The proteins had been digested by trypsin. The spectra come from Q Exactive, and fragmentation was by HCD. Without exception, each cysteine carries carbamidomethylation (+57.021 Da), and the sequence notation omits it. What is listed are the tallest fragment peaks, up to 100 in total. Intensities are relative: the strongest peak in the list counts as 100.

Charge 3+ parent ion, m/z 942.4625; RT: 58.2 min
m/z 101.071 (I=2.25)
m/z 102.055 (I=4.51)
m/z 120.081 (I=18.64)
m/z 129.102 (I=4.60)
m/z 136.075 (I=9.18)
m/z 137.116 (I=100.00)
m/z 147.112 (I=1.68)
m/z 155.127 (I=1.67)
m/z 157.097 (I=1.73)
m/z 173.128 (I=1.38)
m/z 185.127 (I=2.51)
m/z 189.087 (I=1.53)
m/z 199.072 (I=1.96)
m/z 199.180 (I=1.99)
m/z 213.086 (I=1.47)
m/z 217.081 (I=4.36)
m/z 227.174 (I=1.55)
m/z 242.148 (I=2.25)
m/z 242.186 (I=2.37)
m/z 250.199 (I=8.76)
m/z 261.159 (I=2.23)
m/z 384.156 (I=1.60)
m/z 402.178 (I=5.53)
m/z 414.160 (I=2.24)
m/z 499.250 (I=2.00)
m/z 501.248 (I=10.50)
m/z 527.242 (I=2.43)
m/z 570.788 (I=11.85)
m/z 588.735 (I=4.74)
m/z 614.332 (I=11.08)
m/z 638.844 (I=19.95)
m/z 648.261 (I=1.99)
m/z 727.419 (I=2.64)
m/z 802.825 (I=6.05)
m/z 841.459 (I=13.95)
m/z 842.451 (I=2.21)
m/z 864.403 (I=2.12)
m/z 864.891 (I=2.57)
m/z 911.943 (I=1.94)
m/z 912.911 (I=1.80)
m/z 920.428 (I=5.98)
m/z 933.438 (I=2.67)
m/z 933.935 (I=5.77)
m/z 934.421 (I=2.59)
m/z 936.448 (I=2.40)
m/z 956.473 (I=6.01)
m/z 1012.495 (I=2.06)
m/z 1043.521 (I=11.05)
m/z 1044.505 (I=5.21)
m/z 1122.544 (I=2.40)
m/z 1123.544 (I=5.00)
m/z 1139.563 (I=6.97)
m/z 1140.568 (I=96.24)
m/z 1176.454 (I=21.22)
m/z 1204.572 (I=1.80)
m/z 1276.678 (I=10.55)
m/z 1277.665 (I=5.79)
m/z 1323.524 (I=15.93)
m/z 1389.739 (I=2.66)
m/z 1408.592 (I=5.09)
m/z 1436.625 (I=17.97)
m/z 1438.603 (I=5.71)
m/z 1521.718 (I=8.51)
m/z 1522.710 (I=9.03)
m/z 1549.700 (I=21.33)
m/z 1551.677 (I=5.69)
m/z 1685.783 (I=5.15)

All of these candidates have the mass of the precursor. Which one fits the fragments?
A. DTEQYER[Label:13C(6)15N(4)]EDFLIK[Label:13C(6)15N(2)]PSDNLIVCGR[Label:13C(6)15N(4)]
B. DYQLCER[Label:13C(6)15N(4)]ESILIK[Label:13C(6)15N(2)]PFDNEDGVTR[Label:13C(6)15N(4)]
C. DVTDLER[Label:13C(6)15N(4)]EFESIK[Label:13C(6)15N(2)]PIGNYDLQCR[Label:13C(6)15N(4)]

Best fit: A
Tally of matched b and y ions: 21 for A, 1 for B and 2 for C.

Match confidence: 99%
Fragment assignments: 185.127 = y1 | 242.148 = y2 | 402.178 = y3 | 501.248 = y4 | 614.332 = y5 | 727.419 = y6 | 841.459 = y7 | 956.473 = y8 | 1043.521 = y9 | 1140.568 = y10 | 570.788 = y10^2 | 1276.678 = y11 | 638.844 = y11^2 | 1389.739 = y12 | 217.081 = b2 | 1176.454 = b9 | 588.735 = b9^2 | 1323.524 = b10 | 1436.625 = b11 | 1549.700 = b12 | 1685.783 = b13 | 1122.544 = y10-H2O | 1123.544 = y10-NH3 | 199.072 = b2-H2O | 189.087 = a2 | 936.448 = precursor-H2O^3 | 199.180 = LI-CO internal | 227.174 = LI internal | 250.199 = IK[Label:13C(6)15N(2)] internal | 261.159 = FL internal | 414.160 = PSDN internal | 527.242 = PSDNL internal | 101.071 = imm. Q | 102.055 = imm. E | 120.081 = imm. F | 136.075 = imm. Y